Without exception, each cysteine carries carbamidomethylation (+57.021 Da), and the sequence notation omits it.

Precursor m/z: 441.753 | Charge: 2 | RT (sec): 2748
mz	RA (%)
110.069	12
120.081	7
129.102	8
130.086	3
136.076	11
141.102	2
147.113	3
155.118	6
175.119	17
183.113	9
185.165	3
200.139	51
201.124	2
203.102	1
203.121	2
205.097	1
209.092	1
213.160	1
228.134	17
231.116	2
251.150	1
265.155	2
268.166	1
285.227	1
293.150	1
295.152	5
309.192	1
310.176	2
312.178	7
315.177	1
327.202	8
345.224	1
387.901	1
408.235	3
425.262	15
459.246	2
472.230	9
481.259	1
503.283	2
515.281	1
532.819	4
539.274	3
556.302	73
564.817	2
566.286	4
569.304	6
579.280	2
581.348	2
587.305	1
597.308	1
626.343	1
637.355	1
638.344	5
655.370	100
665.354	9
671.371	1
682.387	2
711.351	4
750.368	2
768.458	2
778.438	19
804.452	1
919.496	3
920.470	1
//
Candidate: NLVMIHR 99%
Molecular formula: C38H67N13O9S
Calculated monoisotopic mass: 881.4905 Da
Share of listed intensity explained: 69%
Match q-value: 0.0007
Neutral mass: 881.491 Da
Fragment annotation:
y(1) 175.119
y(2) 312.178
y(3) 425.262
y(4) 556.302
y(5) 655.370
y(6) 768.458
b(2) 228.134
b(3) 327.202
y(2)-NH3 295.152
y(3)-NH3 408.235
y(4)-NH3 539.274
y(5)-NH3 638.344
b(3)-H2O 309.192
b(3)-NH3 310.176
a(2) 200.139
LV-CO internal 185.165
VM-CO internal 203.121
LV internal 213.160
VM internal 231.116
IH internal 251.150
VMIH internal 481.259
Imm-H 110.069

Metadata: enzyme=trypsin. The instrument in this experiment was Orbitrap Exploris 480.